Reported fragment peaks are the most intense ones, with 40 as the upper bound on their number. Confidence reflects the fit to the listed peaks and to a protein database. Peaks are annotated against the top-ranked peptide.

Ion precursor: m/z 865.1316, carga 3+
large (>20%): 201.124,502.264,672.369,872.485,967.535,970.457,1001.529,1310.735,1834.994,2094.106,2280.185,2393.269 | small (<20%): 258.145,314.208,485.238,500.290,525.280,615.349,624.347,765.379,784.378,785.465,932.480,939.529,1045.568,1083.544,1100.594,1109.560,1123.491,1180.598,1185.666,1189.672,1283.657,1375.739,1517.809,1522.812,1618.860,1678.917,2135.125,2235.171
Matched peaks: 502.264 is y_4; 615.349 is y_5 +L; 672.369 is y_6 +G; 872.485 is y_8 +SL; 1001.529 is y_9 +E; 1100.594 is y_10 +V; 1310.735 is y_12 +PL; 1522.812 is y_14 +PD; 1678.917 is y_15 +R; 1834.994 is y_17 +GV; 967.535 is y_18++ +V; 2094.106 is y_19 +C(cam); 2280.185 is y_20 +W; 2393.269 is y_21 +I; 201.124 is b_2 +SL; 314.208 is b_3 +I; 500.290 is b_4 +W; 1283.657 is b_11; 485.238 is y_4-NH3; 258.145 is internal SLG
Best candidate: SLIWC(cam)VGVRPDPLVESLGLPTER (99%)
PTMs: carbamidomethylation on C5
Molecular formula: C116H189N31O34S
Calculated monoisotopic mass: 2592.3734 Da
Matched intensity: 76%
Cleavages seen: 14 of 22
Protein: NADH dehydrogenase (ndh, A0ABY3YU93)
Organism: Streptomyces rimosus
Neutral mass: 2592.373 Da

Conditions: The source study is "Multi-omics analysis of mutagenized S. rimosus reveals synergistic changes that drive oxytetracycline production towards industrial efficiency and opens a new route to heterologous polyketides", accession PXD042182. The sample was sourced from Streptomyces rimosus subsp. rimosus. Experimental condition: material: cells. Proteolysis was carried out with trypsin. MS used: Q Exactive HF. Fragment m/z values are singly charged equivalents where a charge could be assigned, and as recorded otherwise.